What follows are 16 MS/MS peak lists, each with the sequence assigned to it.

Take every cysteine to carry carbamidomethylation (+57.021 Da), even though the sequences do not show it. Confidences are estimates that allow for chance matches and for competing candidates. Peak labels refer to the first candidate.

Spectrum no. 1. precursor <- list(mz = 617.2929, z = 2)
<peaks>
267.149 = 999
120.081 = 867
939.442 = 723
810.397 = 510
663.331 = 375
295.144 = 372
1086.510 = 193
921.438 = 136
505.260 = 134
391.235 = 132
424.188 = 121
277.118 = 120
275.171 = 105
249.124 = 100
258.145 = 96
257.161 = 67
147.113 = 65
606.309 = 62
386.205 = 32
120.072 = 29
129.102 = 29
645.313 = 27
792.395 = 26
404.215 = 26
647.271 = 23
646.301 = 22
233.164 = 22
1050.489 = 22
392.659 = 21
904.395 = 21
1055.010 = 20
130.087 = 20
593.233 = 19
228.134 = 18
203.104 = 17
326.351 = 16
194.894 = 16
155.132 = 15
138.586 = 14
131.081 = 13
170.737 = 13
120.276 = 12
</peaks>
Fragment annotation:
  147.113 y(1)+
  275.171 y(2)+
  404.215 y(3)+
  505.260 y(4)+
  606.309 y(5)+
  663.331 y(6)+
  810.397 y(7)+
  939.442 y(8)+
  1086.510 y(9)+
  295.144 b(2)+
  424.188 b(3)+
  129.102 y(1)-H2O+
  130.087 y(1)-NH3+
  257.161 y(2)-H2O+
  258.145 y(2)-NH3+
  386.205 y(3)-H2O+
  646.301 y(6)-NH3+
  792.395 y(7)-H2O+
  921.438 y(8)-H2O+
  267.149 a(2)+
  203.104 TT internal
  249.124 FE-CO internal
  277.118 FE internal
  120.081 imm. F
Sequence: FFEFGTTEQK [very high]
Elemental formula: C58H80N12O18 | Intensity explained: 92% | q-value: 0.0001

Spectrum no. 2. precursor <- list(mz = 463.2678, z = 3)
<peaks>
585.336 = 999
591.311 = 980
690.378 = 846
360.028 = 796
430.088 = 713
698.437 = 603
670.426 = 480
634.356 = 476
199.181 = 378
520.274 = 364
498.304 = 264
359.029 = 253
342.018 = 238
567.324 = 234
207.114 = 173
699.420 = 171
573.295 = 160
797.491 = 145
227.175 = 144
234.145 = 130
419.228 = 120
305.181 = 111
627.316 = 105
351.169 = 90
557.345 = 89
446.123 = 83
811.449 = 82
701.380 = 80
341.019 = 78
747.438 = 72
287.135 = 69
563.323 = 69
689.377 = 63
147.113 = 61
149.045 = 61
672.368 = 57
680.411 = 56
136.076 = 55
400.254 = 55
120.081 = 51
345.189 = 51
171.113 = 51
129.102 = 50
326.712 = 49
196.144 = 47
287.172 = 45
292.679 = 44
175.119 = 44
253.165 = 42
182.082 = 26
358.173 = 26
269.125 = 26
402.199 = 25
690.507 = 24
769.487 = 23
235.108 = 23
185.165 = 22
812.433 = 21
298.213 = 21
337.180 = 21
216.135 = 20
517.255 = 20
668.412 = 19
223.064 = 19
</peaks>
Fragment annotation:
  147.113 y(1)+
  234.145 y(2)+
  305.181 y(3)+
  419.228 y(4)+
  520.274 y(5)+
  591.311 y(6)+
  690.378 y(7)+
  498.304 b(4)+
  585.336 b(5)+
  797.491 b(7)+
  129.102 y(1)-H2O+
  216.135 y(2)-H2O+
  287.172 y(3)-H2O+
  402.199 y(4)-NH3+
  573.295 y(6)-H2O+
  672.368 y(7)-H2O+
  337.180 y(7)-NH3++
  253.165 b(2)-NH3+
  567.324 b(5)-H2O+
  680.411 b(6)-H2O+
  557.345 a(5)+
  171.113 VA internal
  269.125 ATN-H2O internal
  287.135 ATN internal
  358.173 ATNA internal
Sequence: LRIDSIVATNASK [very high]
Elemental formula: C59H106N18O20 | Intensity explained: 46% | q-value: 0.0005

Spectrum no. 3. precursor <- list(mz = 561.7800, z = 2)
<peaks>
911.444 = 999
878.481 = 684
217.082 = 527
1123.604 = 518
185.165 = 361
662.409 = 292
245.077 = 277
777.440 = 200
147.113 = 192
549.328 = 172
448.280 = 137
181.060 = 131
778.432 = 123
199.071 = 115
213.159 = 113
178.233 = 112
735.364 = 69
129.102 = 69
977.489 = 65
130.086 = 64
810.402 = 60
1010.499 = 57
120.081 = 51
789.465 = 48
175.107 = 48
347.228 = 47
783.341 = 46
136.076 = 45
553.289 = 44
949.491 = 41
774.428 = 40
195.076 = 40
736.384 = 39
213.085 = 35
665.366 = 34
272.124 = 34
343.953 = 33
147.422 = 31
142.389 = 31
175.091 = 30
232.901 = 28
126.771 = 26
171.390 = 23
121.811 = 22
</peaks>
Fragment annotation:
  147.113 y(1)+
  347.228 y(3)+
  448.280 y(4)+
  549.328 y(5)+
  662.409 y(6)+
  777.440 y(7)+
  878.481 y(8)+
  245.077 b(2)+
  129.102 y(1)-H2O+
  130.086 y(1)-NH3+
  217.082 a(2)+
Sequence: DETDLTTSLK [very high]
Elemental formula: C46H79N11O21 | Intensity explained: 43% | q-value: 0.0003 | Source protein: Anamorsin homolog (LOC113501202, A0A7E5WCE2)

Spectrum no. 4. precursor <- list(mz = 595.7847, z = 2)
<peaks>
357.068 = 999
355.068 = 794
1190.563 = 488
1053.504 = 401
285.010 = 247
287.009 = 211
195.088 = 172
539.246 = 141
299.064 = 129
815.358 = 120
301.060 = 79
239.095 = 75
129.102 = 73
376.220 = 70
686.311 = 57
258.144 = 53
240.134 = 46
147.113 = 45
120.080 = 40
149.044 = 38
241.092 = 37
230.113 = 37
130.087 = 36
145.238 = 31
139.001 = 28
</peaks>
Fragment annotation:
  147.113 y(1)+
  376.220 y(3)+
  1053.504 y(9)+
  195.088 b(2)+
  539.246 b(5)+
  686.311 b(6)+
  815.358 b(7)+
  129.102 y(1)-H2O+
  130.087 y(1)-NH3+
  258.144 y(2)-NH3+
  1190.563 prec+
  120.080 imm. F
Sequence: HGALCFETQK [very high]
Elemental formula: C51H79N15O16S | Intensity explained: 38% | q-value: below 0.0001 | Source protein: Aldose 1-epimerase (LOC113500021, A0A7E5W734)

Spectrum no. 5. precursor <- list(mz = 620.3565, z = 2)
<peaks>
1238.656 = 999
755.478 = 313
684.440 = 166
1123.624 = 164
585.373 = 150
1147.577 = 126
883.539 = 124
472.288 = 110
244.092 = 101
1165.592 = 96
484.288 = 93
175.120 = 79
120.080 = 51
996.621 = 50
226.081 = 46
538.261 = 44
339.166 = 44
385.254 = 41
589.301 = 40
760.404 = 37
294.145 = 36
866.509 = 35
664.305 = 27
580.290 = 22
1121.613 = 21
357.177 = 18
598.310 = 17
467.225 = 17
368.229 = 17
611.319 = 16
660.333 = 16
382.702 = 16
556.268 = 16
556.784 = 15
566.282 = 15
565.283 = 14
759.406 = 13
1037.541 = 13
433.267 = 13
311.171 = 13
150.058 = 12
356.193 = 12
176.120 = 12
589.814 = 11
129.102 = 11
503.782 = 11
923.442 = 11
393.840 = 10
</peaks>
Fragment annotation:
  175.120 y(1)+
  385.254 y(3)+
  472.288 y(4)+
  585.373 y(5)+
  684.440 y(6)+
  755.478 y(7)+
  883.539 y(8)+
  996.621 y(9)+
  244.092 b(2)+
  357.177 b(3)+
  556.268 b(5)+
  368.229 y(3)-NH3+
  866.509 y(8)-NH3+
  433.267 y(8)-H2O++
  226.081 b(2)-H2O+
  339.166 b(3)-H2O+
  467.225 b(4)-H2O+
  538.261 b(5)-H2O+
  356.193 NLQ internal
Sequence: ENLQAVISPLR [very high]
Elemental formula: C54H94N16O17 | Intensity explained: 42% | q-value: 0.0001 | Source protein: Citron Rho-interacting kinase-like (LOC113508205, A0A7E5X1D0)

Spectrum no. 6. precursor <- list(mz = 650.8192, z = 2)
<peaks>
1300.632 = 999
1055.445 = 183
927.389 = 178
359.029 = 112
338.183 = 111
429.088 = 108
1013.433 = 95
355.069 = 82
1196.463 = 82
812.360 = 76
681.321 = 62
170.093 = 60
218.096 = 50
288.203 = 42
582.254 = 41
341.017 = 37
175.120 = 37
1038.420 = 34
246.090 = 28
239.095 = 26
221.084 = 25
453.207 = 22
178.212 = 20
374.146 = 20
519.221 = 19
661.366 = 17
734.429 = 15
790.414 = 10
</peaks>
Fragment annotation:
  175.120 y(1)+
  288.203 y(2)+
  661.366 y(5)+
  790.414 y(6)+
  1013.433 b(8)+
  1300.632 prec+
Sequence: [Gln->pyro-Glu]-QRDQEMLELR [high]
Elemental formula: C53H89N17O19S | Intensity explained: 46% | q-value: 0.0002

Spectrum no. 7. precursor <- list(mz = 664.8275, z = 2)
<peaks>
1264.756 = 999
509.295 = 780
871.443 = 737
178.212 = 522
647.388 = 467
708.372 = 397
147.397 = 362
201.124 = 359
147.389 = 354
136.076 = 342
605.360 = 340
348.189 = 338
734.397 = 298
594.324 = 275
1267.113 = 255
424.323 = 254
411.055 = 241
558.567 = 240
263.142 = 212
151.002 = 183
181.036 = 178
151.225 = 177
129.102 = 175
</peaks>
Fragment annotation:
  348.189 y(3)+
  594.324 y(5)+
  708.372 y(6)+
  871.443 y(7)+
  201.124 b(2)+
  129.102 y(1)-H2O+
  136.076 imm. Y
Sequence: LSEQYNFVSNK [very high]
Elemental formula: C59H89N15O20 | Intensity explained: 31% | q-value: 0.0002 | Source protein: Conserved oligomeric Golgi complex subunit 3 (LOC113496363, A0A7E5VSN1)

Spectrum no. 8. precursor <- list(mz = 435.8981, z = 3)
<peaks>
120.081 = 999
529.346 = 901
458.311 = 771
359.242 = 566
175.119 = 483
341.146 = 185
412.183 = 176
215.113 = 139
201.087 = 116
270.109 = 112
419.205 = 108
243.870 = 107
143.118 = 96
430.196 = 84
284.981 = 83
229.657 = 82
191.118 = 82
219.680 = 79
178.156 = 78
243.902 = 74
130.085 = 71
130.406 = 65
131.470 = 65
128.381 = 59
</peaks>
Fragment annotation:
  175.119 y(1)+
  359.242 y(3)+
  458.311 y(4)+
  229.657 y(4)++
  529.346 y(5)+
  430.196 b(5)+
  270.109 b(3)-H2O+
  341.146 b(4)-H2O+
  412.183 b(5)-H2O+
  201.087 AE internal
  120.081 imm. F
Sequence: ESAAAEAFAVALR [high]
Elemental formula: C57H92N16O19 | Intensity explained: 80% | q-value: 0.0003

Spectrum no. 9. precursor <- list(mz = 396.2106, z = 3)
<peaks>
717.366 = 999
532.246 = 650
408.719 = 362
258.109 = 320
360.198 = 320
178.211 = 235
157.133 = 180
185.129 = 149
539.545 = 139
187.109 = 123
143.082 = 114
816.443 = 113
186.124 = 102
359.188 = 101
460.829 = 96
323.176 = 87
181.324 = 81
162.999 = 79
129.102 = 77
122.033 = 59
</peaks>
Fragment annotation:
  360.198 y(3)+
  532.246 y(5)+
  717.366 y(7)+
  359.188 y(7)++
  816.443 y(8)+
  408.719 y(8)++
  185.129 b(2)+
  157.133 a(2)+
  143.082 AA internal
  186.124 GK internal
  258.109 AAD internal
Sequence: LAADVGKGDGQR [high]
Elemental formula: C48H83N17O18 | Intensity explained: 78% | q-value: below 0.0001

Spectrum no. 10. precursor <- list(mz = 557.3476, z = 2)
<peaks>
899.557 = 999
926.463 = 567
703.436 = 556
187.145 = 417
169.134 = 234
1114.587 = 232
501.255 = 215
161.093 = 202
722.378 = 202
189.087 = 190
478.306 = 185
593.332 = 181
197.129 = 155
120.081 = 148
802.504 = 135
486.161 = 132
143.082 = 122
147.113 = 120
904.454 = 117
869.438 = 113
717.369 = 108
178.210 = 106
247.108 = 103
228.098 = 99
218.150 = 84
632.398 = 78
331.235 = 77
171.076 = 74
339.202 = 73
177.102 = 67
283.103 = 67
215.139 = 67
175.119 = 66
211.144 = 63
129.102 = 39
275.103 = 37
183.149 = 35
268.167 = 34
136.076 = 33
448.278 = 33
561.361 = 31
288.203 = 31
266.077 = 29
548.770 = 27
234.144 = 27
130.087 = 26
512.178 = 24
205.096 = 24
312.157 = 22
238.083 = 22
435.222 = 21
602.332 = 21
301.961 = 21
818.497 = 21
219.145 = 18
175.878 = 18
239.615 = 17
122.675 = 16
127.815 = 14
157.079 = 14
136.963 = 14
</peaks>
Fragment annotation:
  147.113 y(1)+
  448.278 y(4)+
  561.361 y(5)+
  632.398 y(6)+
  703.436 y(7)+
  802.504 y(8)+
  899.557 y(9)+
  215.139 b(2)+
  129.102 y(1)-H2O+
  130.087 y(1)-NH3+
  197.129 b(2)-H2O+
  187.145 a(2)+
  268.167 PVA internal
  339.202 PVAA internal
Sequence: TIPVAAISTLK [very high]
Elemental formula: C51H92N12O15 | Intensity explained: 39% | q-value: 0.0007 | Source protein: Protein toll-like (LOC113491662, A0A7E5V8F8)

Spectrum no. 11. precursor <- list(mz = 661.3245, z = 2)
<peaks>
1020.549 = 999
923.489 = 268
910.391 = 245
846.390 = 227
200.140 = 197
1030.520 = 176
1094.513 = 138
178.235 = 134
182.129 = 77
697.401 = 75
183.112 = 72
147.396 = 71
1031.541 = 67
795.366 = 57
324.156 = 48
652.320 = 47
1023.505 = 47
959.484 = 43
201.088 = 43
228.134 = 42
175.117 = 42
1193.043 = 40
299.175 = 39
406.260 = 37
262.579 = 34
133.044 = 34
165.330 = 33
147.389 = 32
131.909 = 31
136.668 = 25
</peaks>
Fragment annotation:
  175.117 y(1)+
  795.366 y(7)+
  910.391 y(8)+
  1094.513 y(10)+
  228.134 b(2)+
  299.175 b(3)+
  846.390 y(8)-CH4SO+
  959.484 y(9)-CH4SO+
  1030.520 y(10)-CH4SO+
  200.140 a(2)+
  652.320 prec-H2O++
Sequence: QVAIDVM[Oxidation]TGESR [high]
Elemental formula: C53H92N16O21S | Intensity explained: 37% | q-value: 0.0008

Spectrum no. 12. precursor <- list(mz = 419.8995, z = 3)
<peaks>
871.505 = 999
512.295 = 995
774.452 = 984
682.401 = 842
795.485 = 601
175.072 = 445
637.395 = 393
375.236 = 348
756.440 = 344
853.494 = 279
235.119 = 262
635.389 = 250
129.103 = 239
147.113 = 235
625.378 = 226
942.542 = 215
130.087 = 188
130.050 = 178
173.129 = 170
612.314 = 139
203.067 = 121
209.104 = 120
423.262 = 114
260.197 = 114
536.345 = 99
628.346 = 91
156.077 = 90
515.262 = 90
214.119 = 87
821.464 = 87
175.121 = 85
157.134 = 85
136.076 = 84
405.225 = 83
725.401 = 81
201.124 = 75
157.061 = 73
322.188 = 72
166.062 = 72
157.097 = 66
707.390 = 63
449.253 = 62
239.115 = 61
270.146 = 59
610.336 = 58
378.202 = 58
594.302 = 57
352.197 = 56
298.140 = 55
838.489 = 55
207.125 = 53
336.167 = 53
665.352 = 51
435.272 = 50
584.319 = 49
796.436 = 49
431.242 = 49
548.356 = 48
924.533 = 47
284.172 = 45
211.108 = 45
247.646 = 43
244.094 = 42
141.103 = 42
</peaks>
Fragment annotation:
  147.113 y(1)+
  260.197 y(2)+
  423.262 y(3)+
  536.345 y(4)+
  637.395 y(5)+
  774.452 y(6)+
  871.505 y(7)+
  942.542 y(8)+
  203.067 b(2)+
  129.103 y(1)-H2O+
  130.087 y(1)-NH3+
  756.440 y(6)-H2O+
  853.494 y(7)-H2O+
  924.533 y(8)-H2O+
  298.140 b(3)-H2O+
  175.072 a(2)+
  173.129 SL-CO internal
  201.124 SL internal
  207.125 PH-CO internal
  235.119 PH internal
  239.115 HT internal
  336.167 PHT internal
  352.197 HTI internal
  378.202 TIY internal
  449.253 PHTI internal
  515.262 HTIY internal
  612.314 PHTIY internal
  725.401 PHTIYL internal
  136.076 imm. Y
Sequence: DSLAPHTIYLK [very high]
Elemental formula: C58H92N14O17 | Intensity explained: 54% | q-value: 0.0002 | Source protein: Ribosomal RNA-processing protein 7 homolog A (LOC113497865, A0A7E5VZ95)

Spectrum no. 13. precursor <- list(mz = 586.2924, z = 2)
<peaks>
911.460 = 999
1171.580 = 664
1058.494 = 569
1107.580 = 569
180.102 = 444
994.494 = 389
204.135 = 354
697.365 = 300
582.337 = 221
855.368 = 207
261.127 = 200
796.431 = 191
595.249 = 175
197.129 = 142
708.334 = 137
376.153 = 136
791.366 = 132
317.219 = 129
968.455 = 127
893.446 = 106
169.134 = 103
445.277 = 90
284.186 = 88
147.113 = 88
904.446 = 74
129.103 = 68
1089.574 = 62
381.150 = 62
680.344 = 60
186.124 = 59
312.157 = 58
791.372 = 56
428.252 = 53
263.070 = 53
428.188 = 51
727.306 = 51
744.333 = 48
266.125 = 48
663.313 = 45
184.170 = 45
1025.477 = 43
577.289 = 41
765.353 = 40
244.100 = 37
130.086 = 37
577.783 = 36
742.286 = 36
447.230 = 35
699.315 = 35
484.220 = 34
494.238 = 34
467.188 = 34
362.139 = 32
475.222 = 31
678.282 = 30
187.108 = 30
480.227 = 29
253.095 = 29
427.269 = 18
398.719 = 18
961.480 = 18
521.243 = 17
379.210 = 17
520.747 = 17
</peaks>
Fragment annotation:
  147.113 y(1)+
  204.135 y(2)+
  317.219 y(3)+
  445.277 y(4)+
  582.337 y(5)+
  697.365 y(6)+
  796.431 y(7)+
  398.719 y(7)++
  911.460 y(8)+
  1058.494 y(9)+
  261.127 b(2)+
  376.153 b(3)+
  475.222 b(4)+
  727.306 b(6)+
  855.368 b(7)+
  428.188 b(7)++
  968.455 b(8)+
  1025.477 b(9)+
  129.103 y(1)-H2O+
  130.086 y(1)-NH3+
  186.124 y(2)-H2O+
  187.108 y(2)-NH3+
  427.269 y(4)-H2O+
  428.252 y(4)-NH3+
  893.446 y(8)-H2O+
  447.230 y(8)-H2O++
  994.494 y(9)-CH4SO+
  520.747 y(9)-H2O++
  521.243 y(9)-NH3++
  197.129 b(2)-CH4SO+
  312.157 b(3)-CH4SO+
  663.313 b(6)-CH4SO+
  791.372 b(7)-CH4SO+
  961.480 b(9)-CH4SO+
  699.315 a(6)+
  577.289 prec-H2O++
  577.783 prec-NH3++
  1171.580 prec+
  253.095 DH internal
  263.070 M[Oxidation]D internal
  266.125 HQ internal
  362.139 M[Oxidation]DV internal
  379.210 HQI internal
  381.150 DHQ internal
  467.188 DVDH internal
  494.238 DHQI internal
Sequence: LM[Oxidation]DVDHQIGK [very high]
Elemental formula: C49H82N14O17S | Intensity explained: 74% | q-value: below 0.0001 | Source protein: T-complex protein 1 subunit epsilon (LOC113504153, A0A7E5WP28)

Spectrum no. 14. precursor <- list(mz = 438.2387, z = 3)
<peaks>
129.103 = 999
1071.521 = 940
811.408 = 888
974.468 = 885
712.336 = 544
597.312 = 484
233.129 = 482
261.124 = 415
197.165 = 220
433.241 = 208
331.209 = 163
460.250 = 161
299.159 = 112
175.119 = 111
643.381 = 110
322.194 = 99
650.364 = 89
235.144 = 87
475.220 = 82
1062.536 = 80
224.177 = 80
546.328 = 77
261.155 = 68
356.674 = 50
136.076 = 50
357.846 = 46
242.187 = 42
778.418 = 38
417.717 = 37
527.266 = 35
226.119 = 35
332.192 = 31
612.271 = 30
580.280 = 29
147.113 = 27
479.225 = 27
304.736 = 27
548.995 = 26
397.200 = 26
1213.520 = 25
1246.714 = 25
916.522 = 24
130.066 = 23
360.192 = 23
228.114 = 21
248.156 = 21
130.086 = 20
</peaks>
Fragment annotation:
  175.119 y(1)+
  331.209 y(3)+
  460.250 y(4)+
  597.312 y(5)+
  299.159 y(5)++
  712.336 y(6)+
  356.674 y(6)++
  811.408 y(7)+
  974.468 y(8)+
  1071.521 y(9)+
  357.846 y(9)+++
  242.187 b(2)+
  580.280 y(5)-NH3+
  397.200 y(7)-H2O++
  479.225 y(8)-NH3++
  527.266 y(9)-H2O++
  224.177 b(2)-H2O+
  233.129 PY-CO internal
  261.124 PY internal
  360.192 PYV internal
  475.220 PYVD internal
  136.076 imm. Y
Sequence: KIPYVDHEGVR [very high]
Elemental formula: C59H93N17O17 | Intensity explained: 70% | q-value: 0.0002

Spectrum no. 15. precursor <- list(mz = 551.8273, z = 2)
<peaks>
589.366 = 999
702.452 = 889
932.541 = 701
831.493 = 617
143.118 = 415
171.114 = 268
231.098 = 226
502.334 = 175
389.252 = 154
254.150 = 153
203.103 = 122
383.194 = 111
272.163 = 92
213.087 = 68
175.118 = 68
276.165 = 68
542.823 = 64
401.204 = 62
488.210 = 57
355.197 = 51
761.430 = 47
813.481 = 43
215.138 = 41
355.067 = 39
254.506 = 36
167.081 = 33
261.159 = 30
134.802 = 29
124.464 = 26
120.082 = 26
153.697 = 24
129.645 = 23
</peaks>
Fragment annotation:
  175.118 y(1)+
  276.165 y(2)+
  389.252 y(3)+
  502.334 y(4)+
  589.366 y(5)+
  702.452 y(6)+
  831.493 y(7)+
  932.541 y(8)+
  171.114 b(2)+
  272.163 b(3)+
  401.204 b(4)+
  813.481 y(7)-H2O+
  254.150 b(3)-H2O+
  383.194 b(4)-H2O+
  143.118 a(2)+
  542.823 prec-H2O++
  203.103 TE-CO internal
  213.087 TE-H2O internal
  215.138 LT internal
  231.098 TE internal
Sequence: GLTELSLLTR [very high]
Elemental formula: C48H87N13O16 | Intensity explained: 93% | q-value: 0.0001

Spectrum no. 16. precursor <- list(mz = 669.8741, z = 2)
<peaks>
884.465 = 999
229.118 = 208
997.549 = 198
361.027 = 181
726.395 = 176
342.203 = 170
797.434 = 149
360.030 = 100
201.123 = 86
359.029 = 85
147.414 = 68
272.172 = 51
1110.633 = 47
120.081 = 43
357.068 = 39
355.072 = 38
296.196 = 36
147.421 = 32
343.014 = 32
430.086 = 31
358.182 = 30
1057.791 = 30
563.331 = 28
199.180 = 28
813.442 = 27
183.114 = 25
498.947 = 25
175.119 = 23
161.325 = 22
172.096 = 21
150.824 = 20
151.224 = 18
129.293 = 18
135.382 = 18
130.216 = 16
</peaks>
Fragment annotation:
  175.119 y(1)+
  563.331 y(4)+
  726.395 y(5)+
  797.434 y(6)+
  884.465 y(7)+
  997.549 y(8)+
  1110.633 y(9)+
  229.118 b(2)+
  342.203 b(3)+
  201.123 a(2)+
  120.081 imm. F
Sequence: LDLISAYQFLR [very high]
Elemental formula: C63H99N15O17 | Intensity explained: 68% | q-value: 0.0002

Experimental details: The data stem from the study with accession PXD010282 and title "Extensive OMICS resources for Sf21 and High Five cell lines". The study covers Spodoptera frugiperda and Trichoplusia ni. Protein digestion was performed with trypsin. The peak lists were processed by MaxQuant, which moves fragments of known charge to their 1+ m/z.